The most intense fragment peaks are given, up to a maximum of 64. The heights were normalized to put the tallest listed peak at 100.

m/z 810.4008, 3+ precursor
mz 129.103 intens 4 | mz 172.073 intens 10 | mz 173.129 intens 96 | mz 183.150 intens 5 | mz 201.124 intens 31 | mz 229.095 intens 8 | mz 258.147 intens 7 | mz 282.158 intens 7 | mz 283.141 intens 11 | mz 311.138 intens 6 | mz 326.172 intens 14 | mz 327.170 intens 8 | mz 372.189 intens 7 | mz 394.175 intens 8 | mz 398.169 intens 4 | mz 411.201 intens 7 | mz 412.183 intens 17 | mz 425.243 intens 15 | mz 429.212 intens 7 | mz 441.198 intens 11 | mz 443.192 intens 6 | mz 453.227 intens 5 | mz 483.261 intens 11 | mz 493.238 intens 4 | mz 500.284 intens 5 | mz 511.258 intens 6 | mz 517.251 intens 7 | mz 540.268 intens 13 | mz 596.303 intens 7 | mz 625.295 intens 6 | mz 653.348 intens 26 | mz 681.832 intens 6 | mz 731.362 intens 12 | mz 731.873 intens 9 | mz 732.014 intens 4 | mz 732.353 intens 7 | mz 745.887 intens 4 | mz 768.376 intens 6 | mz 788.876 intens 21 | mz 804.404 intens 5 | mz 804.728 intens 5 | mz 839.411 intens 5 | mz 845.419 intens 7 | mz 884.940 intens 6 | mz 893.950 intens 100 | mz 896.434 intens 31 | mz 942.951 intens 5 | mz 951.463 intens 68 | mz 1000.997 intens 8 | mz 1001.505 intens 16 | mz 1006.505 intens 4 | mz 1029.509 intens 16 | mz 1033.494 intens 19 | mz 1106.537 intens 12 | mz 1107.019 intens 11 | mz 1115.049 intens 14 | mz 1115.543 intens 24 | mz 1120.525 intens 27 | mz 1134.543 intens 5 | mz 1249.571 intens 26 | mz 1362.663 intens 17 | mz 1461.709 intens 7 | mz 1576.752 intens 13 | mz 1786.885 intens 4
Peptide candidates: {"SLGNGVDPIDVIESHGADSLRFM": 0.99}
Molecular formula: C104H165N29O36S
Intensity explained: 84%
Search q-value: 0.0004
Cleavage: one end was not made by the enzyme
Fragment matches:
mz 129.103 intens 4 (?) | mz 172.073 intens 10 (GN internal) | mz 173.129 intens 96 (a2) | mz 183.150 intens 5 (?) | mz 201.124 intens 31 (b2) | mz 229.095 intens 8 (GNG internal) | mz 258.147 intens 7 (b3) | mz 282.158 intens 7 (?) | mz 283.141 intens 11 (?) | mz 311.138 intens 6 (?) | mz 326.172 intens 14 (DPI internal) | mz 327.170 intens 8 (?) | mz 372.189 intens 7 (b4) | mz 394.175 intens 8 (?) | mz 398.169 intens 4 (?) | mz 411.201 intens 7 (b5-H2O) | mz 412.183 intens 17 (b5-NH3) | mz 425.243 intens 15 (VDPI internal) | mz 429.212 intens 7 (b5) | mz 441.198 intens 11 (DPID internal) | mz 443.192 intens 6 (?) | mz 453.227 intens 5 (y3) | mz 483.261 intens 11 (?) | mz 493.238 intens 4 (?) | mz 500.284 intens 5 (?) | mz 511.258 intens 6 (b6-NH3) | mz 517.251 intens 7 (y9++) | mz 540.268 intens 13 (?) | mz 596.303 intens 7 (?) | mz 625.295 intens 6 (y11++) | mz 653.348 intens 26 (y5) | mz 681.832 intens 6 (y12++) | mz 731.362 intens 12 (y13++) | mz 731.873 intens 9 (?) | mz 732.014 intens 4 (?) | mz 732.353 intens 7 (?) | mz 745.887 intens 4 (?) | mz 768.376 intens 6 (y6) | mz 788.876 intens 21 (y14++) | mz 804.404 intens 5 (p-H2O+++) | mz 804.728 intens 5 (p-NH3+++) | mz 839.411 intens 5 (y7) | mz 845.419 intens 7 (y15++) | mz 884.940 intens 6 (y16-H2O++) | mz 893.950 intens 100 (y16++) | mz 896.434 intens 31 (y8) | mz 942.951 intens 5 (y17-NH3++) | mz 951.463 intens 68 (y17++) | mz 1000.997 intens 8 (y18++) | mz 1001.505 intens 16 (y18++ isotope) | mz 1006.505 intens 4 (?) | mz 1029.509 intens 16 (y19++) | mz 1033.494 intens 19 (y9) | mz 1106.537 intens 12 (y21-NH3++) | mz 1107.019 intens 11 (?) | mz 1115.049 intens 14 (y21++) | mz 1115.543 intens 24 (y21++ isotope) | mz 1120.525 intens 27 (y10) | mz 1134.543 intens 5 (?) | mz 1249.571 intens 26 (y11) | mz 1362.663 intens 17 (y12) | mz 1461.709 intens 7 (y13) | mz 1576.752 intens 13 (y14) | mz 1786.885 intens 4 (y16)

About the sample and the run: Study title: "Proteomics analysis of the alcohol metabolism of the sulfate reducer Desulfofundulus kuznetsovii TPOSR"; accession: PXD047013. Organism: Desulfofundulus sp. TPOSR. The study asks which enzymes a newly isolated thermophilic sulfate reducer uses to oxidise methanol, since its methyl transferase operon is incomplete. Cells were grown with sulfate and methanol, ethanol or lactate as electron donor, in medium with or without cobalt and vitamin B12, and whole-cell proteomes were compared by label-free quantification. The sample: strain: TPOSR (DSM 110707); genome: GCF_011393055.1; material: cells; time: mid-exponential phase. The protein sample was treated with trypsin for digestion. Run on Orbitrap Exploris 480, fragmented with HCD.